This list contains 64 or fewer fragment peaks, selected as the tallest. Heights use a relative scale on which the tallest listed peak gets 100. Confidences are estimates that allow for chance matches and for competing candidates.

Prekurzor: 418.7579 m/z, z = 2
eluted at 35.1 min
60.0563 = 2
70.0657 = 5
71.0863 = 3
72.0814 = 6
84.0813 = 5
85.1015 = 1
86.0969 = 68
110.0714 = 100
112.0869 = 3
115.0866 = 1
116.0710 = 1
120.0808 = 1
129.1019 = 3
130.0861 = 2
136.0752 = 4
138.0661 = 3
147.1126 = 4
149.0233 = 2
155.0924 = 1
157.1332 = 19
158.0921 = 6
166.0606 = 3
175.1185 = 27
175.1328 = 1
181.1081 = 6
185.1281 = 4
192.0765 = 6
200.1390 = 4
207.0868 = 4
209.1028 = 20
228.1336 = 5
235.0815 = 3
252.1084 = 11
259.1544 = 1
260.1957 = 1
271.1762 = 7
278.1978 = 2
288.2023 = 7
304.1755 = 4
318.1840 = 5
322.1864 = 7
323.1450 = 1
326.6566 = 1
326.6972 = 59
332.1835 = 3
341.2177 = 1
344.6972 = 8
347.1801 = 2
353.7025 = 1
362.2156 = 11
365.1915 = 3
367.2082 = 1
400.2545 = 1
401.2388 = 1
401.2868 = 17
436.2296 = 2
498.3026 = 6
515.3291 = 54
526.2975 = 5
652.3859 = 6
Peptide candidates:
1. ALHNLLR - high
Elemental formula: C37H65N13O9 | Monoisotopic mass: 835.5028 Da | Precursor error: -1.9 ppm | Intensity explained: 77% | Cleavages seen: 5 of 6 | Taxon: Homo sapiens
Peak annotations:
- y1, 175.12
- y2, 288.20
- y3, 401.29
- y4, 515.33
- y5, 652.39
- y5(2+), 326.70
- b2, 185.13
- b3, 322.19
- b4, 436.23
- y1-NH3, 158.09
- y2-NH3, 271.18
- y4-NH3, 498.30
- y5-NH3(2+), 318.18
- b3-H2O, 304.18
- a2, 157.13
- int. NL-CO, 200.14
- int. NL, 228.13
- int. HN, 252.11
- int. NLL, 341.22
- int. LHN, 365.19
- immonium L/I, 86.10
- immonium H, 110.07
- immonium R-NH3, 112.09

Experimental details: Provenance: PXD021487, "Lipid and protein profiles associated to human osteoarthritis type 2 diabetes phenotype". The material is from Homo sapiens. Digestion of the proteins employed trypsin. Instrument: Q Exactive; fragmentation: HCD.